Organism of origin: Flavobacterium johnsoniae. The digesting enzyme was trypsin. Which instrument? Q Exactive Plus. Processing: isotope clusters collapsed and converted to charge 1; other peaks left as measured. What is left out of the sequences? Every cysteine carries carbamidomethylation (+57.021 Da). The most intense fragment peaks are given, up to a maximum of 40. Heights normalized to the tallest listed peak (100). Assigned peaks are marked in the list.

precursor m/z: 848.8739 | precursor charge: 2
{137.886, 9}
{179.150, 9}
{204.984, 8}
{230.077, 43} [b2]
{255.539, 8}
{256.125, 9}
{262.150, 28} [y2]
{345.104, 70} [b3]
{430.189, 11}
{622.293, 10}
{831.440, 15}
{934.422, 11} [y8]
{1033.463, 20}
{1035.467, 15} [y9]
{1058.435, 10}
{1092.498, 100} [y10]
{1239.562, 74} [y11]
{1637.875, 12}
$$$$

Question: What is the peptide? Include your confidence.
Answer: NDDLFGTNTDLNDSR [99%]

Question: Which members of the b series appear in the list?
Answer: b2 and b3.